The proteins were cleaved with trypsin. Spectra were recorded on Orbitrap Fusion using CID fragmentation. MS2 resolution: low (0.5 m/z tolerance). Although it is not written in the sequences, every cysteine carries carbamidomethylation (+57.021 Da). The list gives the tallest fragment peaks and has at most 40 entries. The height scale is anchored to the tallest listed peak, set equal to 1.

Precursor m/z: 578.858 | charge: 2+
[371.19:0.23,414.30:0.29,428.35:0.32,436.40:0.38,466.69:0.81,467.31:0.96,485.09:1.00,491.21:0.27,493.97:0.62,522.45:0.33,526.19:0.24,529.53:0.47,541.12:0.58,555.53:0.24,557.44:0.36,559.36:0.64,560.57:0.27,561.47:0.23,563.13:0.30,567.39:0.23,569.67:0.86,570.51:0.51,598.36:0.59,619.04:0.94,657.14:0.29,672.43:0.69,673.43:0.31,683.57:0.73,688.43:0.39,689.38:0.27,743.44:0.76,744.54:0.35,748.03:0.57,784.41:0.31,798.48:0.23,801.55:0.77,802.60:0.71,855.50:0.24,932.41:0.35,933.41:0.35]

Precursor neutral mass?
Take the m/z, subtract 1.00728, multiply what remains by 2, and you get 1155.701 Da.

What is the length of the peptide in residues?
The peptide is 11 residues long.

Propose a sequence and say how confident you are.
1. VAEKAVKELGL 0.98

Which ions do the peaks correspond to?
559.36 = y5, 493.97 = y9^2, 529.53 = y10^2, 428.35 = b4, 598.36 = b6, 855.50 = b8, 569.67 = precursor-H2O^2

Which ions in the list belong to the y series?
y5, y9 and y10.

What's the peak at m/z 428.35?
m/z 428.35 is assigned as b4, that is, the first 4 residues (VAEK), charge 1+.